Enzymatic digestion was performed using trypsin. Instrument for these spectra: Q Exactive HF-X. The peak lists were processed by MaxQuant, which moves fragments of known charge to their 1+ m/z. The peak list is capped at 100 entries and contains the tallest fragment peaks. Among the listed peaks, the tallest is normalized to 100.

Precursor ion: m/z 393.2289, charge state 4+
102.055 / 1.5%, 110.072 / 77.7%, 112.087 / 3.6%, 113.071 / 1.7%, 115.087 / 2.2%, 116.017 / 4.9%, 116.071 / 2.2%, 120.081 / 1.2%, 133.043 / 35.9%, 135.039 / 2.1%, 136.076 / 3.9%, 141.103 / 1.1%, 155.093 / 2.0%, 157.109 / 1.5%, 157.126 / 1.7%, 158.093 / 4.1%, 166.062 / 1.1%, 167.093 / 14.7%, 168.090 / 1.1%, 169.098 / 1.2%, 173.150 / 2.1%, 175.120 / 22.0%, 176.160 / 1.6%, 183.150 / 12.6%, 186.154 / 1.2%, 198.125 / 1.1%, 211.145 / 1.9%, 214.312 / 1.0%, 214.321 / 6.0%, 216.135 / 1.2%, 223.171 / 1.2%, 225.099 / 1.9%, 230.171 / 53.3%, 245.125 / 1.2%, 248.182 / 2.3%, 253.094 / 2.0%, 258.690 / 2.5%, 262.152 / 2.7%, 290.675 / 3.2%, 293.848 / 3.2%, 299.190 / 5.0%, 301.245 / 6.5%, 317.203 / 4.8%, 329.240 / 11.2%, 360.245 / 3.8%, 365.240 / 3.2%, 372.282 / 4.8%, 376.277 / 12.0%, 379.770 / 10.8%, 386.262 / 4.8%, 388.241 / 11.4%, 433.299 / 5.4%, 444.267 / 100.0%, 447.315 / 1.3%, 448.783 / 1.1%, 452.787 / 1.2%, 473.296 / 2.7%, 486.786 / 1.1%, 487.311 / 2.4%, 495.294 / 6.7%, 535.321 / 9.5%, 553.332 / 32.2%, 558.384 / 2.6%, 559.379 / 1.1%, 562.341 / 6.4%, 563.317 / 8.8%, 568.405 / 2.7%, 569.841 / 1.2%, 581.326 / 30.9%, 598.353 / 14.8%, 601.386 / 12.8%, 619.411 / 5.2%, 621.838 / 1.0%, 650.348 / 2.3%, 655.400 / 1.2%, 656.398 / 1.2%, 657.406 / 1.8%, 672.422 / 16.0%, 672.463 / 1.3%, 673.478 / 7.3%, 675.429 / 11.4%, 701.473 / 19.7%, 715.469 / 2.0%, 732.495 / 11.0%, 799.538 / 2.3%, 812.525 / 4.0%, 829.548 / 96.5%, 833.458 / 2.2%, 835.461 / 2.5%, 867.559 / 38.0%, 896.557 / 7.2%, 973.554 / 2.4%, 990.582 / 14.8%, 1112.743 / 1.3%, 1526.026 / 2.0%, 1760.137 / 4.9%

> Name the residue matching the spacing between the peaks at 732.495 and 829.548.
Gap of 97.053 observed, consistent with residue mass 97.053 for proline (P).

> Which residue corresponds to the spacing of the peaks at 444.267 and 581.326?
For a gap of 137.059, the match is histidine (H), with residue mass 137.059.

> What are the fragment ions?
  175.120 y1
  262.152 y2
  619.411 y3
  732.495 y4
  829.548 y5
  495.294 y6++
  329.240 b1
  444.267 b2
  581.326 b3
  157.109 y1-H2O
  158.093 y1-NH3
  245.125 y2-NH3
  715.469 y4-NH3
  812.525 y5-NH3
  563.317 b3-H2O
  301.245 a1
  553.332 a3
  183.150 internal PI-CO
  211.145 internal PI
  225.099 internal DH-CO
  253.094 internal DH
  558.384 internal IK(+229.16)S
  568.405 internal PIK(+229.16)
  110.072 imm(H)
  112.087 imm(R-NH3)
  133.043 imm(C(cam))
  230.171 cleaved tag

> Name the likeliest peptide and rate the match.
(+229.16)-VDHC(+57.02)PIK(+229.16)SR
ID confidence: near certain, 99%

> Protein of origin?
Peptidyl-prolyl cis-trans isomerase FKBP2 (FKBP2, P26885), residues 39 to 47.

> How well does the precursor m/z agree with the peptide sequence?
Against the calculated m/z of 393.2288, the error is +0.1 ppm.